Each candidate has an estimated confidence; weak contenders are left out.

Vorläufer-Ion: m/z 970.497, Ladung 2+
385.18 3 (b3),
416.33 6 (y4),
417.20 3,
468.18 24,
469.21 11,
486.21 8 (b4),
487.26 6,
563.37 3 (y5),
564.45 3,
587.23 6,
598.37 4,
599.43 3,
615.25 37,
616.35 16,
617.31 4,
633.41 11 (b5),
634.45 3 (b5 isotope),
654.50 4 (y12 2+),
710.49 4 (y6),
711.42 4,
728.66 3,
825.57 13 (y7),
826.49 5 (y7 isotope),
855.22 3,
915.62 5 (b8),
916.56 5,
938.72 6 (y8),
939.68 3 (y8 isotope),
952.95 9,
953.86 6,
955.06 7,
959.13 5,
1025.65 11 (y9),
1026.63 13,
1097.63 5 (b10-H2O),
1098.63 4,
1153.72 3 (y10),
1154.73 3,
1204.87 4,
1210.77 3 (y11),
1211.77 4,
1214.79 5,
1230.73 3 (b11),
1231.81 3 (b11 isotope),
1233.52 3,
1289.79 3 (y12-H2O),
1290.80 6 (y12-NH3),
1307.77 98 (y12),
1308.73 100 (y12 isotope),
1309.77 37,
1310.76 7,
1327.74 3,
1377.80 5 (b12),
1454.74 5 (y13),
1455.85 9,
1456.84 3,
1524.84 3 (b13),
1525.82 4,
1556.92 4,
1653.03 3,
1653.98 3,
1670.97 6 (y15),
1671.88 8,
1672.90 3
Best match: (+57.02)-LVDTFPGQSIDFFGALR (70%)
Observed mass: 1938.979 Da

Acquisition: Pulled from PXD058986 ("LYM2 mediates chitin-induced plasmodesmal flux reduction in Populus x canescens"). This one is from Populus tremula x Populus alba. Sample conditions: strain: INRA 717-1B4; material: leaf; extract: chitin bead affinity pull-down, SDS-PAGE gel slice in-gel tryptic digest. Cleaved with trypsin. Spectra from LTQ Orbitrap Velos. Fragments were measured at unit resolution, so match them within 0.5 m/z.